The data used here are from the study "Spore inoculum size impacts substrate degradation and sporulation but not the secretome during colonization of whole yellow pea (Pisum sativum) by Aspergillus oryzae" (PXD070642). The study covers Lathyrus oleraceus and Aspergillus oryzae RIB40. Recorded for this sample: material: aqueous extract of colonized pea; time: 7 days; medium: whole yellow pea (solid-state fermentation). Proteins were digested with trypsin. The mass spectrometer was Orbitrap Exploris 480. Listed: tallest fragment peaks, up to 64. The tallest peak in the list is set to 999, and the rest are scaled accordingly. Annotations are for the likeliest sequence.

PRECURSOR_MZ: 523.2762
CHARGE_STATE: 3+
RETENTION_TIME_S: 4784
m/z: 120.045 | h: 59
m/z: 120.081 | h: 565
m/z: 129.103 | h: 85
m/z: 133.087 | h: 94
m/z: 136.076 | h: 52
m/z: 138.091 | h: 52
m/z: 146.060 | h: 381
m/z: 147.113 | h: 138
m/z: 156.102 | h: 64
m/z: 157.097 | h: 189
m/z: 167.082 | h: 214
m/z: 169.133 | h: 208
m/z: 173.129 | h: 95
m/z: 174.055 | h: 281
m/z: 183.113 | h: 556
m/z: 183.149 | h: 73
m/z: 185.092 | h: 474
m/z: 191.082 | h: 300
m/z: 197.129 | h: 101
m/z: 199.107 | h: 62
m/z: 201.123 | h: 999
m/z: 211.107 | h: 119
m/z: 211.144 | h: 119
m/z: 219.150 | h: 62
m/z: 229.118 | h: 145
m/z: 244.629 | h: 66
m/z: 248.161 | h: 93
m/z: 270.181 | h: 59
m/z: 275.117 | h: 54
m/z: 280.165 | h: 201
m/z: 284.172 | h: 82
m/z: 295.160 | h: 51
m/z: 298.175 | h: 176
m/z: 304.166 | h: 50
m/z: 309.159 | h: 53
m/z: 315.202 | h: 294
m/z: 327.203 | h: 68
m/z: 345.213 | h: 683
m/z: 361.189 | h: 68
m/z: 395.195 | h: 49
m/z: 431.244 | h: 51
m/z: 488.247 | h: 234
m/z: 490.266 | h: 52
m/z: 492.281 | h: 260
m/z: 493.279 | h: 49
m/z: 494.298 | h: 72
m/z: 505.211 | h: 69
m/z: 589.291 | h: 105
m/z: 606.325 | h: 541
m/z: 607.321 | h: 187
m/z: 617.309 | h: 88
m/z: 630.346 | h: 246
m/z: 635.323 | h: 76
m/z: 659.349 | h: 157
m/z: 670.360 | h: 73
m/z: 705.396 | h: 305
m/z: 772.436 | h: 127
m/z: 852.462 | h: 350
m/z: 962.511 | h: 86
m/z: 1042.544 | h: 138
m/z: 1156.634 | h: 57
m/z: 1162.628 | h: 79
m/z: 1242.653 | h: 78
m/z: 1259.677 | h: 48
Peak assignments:
- imm(F), 120.081
- y1-H2O, 129.103
- y1, 147.113
- internal PS-CO, 157.097
- internal PS-H2O, 167.082
- internal VP-CO, 169.133
- internal PS, 185.092
- internal VP, 197.129
- internal PT, 199.107
- a2, 201.123
- b2-H2O, 211.107
- b2, 229.118
- y2, 248.161
- a3, 298.175
- internal IW(+3.99), 304.166
- y3-H2O, 327.203
- y3, 345.213
- internal FVN, 361.189
- b4-H2O, 395.195
- y4, 492.281
- y5, 606.325
- internal PSIW(+3.99)F, 635.323
- y11++, 670.360
- y6, 705.396
- y7, 852.462
- y8, 1042.544
- y10, 1242.653
Best candidate: EVPSIW(+3.99)FVNFPTK
Est. probability: 0.90
Mods: oxidation to kynurenine on W6 | Chemical formula: C76H110N16O20 | Precursor mass error: -0.9 ppm | Share of listed intensity explained: 57% | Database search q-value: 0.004 | Precursor neutral mass: 1566.807 Da